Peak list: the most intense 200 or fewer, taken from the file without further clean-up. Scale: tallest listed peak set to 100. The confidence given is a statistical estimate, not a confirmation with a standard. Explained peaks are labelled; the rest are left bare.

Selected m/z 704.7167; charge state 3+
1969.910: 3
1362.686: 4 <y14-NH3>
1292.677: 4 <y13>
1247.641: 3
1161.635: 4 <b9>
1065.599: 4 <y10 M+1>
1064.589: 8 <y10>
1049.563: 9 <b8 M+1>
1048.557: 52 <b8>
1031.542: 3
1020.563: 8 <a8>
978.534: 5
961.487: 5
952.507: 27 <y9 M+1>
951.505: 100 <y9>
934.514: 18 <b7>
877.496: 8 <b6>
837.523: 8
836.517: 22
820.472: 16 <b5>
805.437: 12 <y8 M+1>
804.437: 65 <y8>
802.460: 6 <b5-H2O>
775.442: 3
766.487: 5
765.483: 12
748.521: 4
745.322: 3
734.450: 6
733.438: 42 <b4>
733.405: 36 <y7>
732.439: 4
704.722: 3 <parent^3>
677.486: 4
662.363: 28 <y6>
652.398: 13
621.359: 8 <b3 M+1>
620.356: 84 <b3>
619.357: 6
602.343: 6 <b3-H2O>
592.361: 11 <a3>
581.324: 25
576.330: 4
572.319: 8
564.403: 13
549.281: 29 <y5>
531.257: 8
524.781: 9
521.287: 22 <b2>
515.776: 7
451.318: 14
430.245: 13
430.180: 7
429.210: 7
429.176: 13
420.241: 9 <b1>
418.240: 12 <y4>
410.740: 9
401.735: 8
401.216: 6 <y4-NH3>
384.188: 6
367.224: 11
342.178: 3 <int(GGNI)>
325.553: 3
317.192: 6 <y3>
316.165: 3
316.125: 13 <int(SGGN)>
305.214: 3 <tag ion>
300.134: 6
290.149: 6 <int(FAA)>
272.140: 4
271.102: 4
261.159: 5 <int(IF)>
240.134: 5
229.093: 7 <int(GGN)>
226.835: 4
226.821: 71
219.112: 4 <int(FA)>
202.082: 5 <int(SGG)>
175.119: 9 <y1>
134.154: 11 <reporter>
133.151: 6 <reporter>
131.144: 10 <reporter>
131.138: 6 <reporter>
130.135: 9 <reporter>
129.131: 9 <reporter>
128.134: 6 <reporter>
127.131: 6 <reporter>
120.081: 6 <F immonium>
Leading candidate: [TMTpro]-DTVLSGGNIFAALMTAAR
Est. probability: 99%
Alternatives: nothing close
Formula: C86[13C]7H155N23[15N]2O28S
Precursor error: -4.1 ppm
Intensity explained: 67%
Bond coverage: 16 of 17
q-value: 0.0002
Protein: Fused isobutyryl-CoA mutase (icmF, Q6MLZ8)

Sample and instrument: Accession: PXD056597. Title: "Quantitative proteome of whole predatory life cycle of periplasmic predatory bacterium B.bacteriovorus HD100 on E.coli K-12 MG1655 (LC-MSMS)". Species sampled: Bdellovibrio bacteriovorus HD100. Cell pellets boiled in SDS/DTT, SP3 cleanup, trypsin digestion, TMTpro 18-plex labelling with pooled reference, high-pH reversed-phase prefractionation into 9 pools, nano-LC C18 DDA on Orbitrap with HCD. Recorded for this sample: strain: HD100 and K-12 MG1655; material: cell pellet; genotype: wild type; medium: Ca/HEPES buffer. Digestion enzyme: trypsin. Spectra were acquired on Orbitrap Fusion Lumos.